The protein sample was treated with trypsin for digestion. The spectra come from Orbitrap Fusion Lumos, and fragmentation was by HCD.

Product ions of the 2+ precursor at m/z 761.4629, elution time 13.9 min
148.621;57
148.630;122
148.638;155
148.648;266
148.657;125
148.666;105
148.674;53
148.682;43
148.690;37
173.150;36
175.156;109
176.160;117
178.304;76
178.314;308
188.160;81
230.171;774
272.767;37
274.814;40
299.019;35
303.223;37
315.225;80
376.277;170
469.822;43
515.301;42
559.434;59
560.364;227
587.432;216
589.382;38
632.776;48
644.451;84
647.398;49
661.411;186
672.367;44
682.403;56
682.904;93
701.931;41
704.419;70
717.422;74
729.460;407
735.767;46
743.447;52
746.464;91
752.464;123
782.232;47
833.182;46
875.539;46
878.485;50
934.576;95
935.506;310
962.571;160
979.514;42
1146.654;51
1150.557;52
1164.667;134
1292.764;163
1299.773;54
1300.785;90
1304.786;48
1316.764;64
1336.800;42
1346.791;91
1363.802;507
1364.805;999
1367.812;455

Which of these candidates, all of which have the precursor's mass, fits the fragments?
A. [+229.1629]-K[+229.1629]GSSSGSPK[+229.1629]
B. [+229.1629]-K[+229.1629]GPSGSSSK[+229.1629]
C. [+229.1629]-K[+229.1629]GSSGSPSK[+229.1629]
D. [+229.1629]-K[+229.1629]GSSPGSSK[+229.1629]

The answer is C. The number of matched b and y ions is 9 for A, 6 for B, 11 for C and 7 for D.

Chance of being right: 0.99
Interpreted peaks:
m/z 230.171: whole tag
m/z 376.277: y1
m/z 559.434: a1
m/z 560.364: y3
m/z 587.432: b1
m/z 644.451: b2
m/z 647.398: y4
m/z 704.419: y5
m/z 752.464: p-H2O^2
m/z 875.539: b5
m/z 878.485: y7
m/z 934.576: a6
m/z 935.506: y8
m/z 962.571: b6
m/z 1146.654: b8